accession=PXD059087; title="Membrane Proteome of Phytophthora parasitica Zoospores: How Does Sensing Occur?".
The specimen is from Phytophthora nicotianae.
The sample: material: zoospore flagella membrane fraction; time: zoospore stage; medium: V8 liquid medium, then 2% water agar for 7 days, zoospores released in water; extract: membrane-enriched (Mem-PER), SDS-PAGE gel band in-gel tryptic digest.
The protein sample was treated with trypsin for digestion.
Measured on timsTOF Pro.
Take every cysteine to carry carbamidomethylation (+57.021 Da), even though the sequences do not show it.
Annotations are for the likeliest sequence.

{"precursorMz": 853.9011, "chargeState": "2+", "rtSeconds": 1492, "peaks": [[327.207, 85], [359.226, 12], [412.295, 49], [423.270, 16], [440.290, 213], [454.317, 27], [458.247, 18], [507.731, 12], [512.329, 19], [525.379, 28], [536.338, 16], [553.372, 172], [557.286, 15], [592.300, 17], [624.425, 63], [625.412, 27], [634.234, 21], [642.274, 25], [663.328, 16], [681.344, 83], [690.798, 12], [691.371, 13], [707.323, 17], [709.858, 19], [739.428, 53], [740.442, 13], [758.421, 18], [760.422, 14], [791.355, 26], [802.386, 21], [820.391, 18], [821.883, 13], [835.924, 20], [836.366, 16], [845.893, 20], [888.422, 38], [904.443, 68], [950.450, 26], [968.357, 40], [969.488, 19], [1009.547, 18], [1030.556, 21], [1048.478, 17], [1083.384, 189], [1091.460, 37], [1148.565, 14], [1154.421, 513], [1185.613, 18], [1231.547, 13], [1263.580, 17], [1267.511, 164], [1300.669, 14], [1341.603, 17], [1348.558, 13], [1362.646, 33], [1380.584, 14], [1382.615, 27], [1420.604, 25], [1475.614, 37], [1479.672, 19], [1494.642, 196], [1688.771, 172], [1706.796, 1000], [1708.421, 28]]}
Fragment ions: 968.357 y8, 1083.384 y9 +D, 1154.421 y10 +A, 1267.511 y11 +I, 1380.584 y12 +L, 690.798 y12^2, 1494.642 y13 +N, 327.207 b3 +IVN, 440.290 b4 +L, 553.372 b5 +I, 739.428 b7 +AD, 969.488 b9 +DD, 423.270 b4-NH3, 536.338 b5-NH3, 412.295 a4, 525.379 a5, 1706.796 precursor
Sequences that fit:
- IVNLIADDDDEEM(ox)AK - very high, 99%
Calculated monoisotopic mass: 1705.7716 Da
Error: +9.4 ppm
Bond coverage: 7 of 14
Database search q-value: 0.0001